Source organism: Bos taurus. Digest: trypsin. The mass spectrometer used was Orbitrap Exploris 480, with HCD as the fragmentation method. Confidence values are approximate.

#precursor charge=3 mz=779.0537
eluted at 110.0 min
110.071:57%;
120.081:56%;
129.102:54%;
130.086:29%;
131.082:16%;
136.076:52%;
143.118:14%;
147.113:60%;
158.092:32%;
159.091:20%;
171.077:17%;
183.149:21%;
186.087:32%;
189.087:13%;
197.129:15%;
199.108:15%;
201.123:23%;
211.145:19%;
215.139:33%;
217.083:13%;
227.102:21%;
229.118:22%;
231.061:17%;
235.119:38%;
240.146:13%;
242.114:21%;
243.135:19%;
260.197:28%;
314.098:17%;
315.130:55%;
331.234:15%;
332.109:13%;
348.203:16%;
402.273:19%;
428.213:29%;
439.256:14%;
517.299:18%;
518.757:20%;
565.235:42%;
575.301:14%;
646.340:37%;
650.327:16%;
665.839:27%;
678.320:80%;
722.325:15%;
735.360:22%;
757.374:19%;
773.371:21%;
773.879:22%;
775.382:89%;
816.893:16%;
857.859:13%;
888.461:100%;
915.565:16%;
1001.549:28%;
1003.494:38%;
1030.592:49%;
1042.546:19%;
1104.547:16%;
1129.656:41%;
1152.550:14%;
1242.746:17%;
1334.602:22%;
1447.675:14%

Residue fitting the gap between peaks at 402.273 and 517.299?
Difference 115.026, in line with aspartate (D) (residue mass 115.027).

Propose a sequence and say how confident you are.
DSQPHIPLIDDTDLEEDAALK [fairly high]

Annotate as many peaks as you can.
b8 (888.46) | b7 (775.38) | b6 (678.32) | y1 (147.11) | Imm-H (110.07) | y1-18 (129.10) | b5 (565.24) | y9 (1003.49) | internal PH (235.12) | y6 (646.34) | internal LE-28 (215.14) | y1-17 (130.09) | b9 (1001.55) | y2 (260.20) | internal ID-28 (201.12) | y12 (1334.60) | internal ID (229.12) | precursor-17^3 (773.37) | internal IP-28 (183.15) | internal IP (211.15) | y4 (402.27) | b7-18 (757.37) | internal LE (243.14) | y5 (517.30) | internal DD (231.06) | b3-17 (314.10) | y10 (1104.55) | internal PHI (348.20) | a6 (650.33) | y3 (331.23) | b13 (1447.68) | internal PLID (439.26) | internal DT (217.08) | internal DDT (332.11) | internal DT-28 (189.09)